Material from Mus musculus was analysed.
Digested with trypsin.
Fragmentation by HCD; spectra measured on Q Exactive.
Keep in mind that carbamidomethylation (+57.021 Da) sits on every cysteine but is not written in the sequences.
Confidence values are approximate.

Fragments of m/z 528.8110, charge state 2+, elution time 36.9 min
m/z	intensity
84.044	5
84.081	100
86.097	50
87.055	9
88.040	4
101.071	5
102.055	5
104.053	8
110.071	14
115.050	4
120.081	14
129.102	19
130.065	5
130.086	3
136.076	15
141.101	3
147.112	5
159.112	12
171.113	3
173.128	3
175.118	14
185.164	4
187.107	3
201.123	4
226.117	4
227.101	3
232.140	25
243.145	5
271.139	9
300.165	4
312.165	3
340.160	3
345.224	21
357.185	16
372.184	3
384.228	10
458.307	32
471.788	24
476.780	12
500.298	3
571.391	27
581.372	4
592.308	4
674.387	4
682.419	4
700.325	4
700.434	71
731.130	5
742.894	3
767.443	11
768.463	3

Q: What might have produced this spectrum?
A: NK[+114.0429]EILLGR (99%)

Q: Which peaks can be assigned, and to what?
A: {"E-H2O immonium": 84.044, "L/I immonium": 86.097, "a1": 87.055, "E immonium": 102.055, "LG internal": 171.113, "y1": 175.118, "y2": 232.140, "b2-NH3": 340.160, "y3": 345.224, "b2": 357.185, "K[+114.0429]E internal": 372.184, "y4": 458.307, "y7²⁺": 471.788, "y5": 571.391, "y6-H2O": 682.419, "y6": 700.434}

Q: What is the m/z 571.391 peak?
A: m/z 571.391 corresponds to y5, i.e. the last 5 residues (ILLGR), charge 1+.